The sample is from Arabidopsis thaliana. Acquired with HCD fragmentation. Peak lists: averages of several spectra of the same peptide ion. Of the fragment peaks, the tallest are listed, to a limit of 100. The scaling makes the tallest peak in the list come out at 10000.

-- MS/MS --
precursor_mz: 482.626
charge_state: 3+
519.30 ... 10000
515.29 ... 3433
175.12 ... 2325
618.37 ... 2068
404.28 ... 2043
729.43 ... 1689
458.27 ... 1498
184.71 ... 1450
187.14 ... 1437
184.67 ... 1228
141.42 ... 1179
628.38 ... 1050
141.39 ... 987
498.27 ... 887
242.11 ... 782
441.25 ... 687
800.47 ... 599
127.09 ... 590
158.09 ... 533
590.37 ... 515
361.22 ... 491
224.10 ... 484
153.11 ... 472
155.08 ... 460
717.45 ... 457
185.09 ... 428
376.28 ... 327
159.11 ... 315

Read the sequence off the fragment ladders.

Precursor m/z = 482.626, charge = 3+, neutral mass = 1444.856 Da.

y series | from C-terminus | start H2O + H+ (19.018):
y1 175.12: +156.10 = R
y3 361.22: +186.10 = a gap that may be S + V (this step gives no order)
y4 458.27: +97.05 = P
y5 515.29: +57.02 = G
y6 628.38: +113.09 = L/I
y7 729.43: +101.05 = T
Subtracting the last y ion from MH+: 716.43 = a gap, not read here

Reading the b ions from the N-terminus, with a proton (1.007) as the start:
b1 404.28: +403.27 = V with the terminal +304.21
b2 519.30: +115.02 = D
b3 618.37: +99.07 = V
b4 717.45: +99.08 = V

Putting the steps together: (itraq8)-VDVVTLGP<186.10>R. This is not a full sequence. Leu and Ile weigh the same, so both are written L.

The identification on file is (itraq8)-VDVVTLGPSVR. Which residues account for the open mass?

Gap 186.10 -> SV (186.100)
Calculated mass 1444.856 Da; observed 1444.856 Da.

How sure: high, 99%
Assigned peaks:
| m/z | ion |
|---|---|
| 127.09 | int(GP-CO) |
| 155.08 | int(GP) |
| 158.09 | y1-NH3 |
| 175.12 | y1 |
| 185.09 | int(PS) |
| 224.10 | int(GPS-H2O) |
| 242.11 | int(GPS) |
| 361.22 | y3 |
| 404.28 | b1 |
| 441.25 | y4-NH3 |
| 458.27 | y4 |
| 498.27 | y5-NH3 |
| 515.29 | y5 |
| 519.30 | b2 |
| 590.37 | a3 |
| 618.37 | b3 |
| 628.38 | y6 |
| 717.45 | b4 |
| 729.43 | y7 |
| 800.47 | b5-H2O |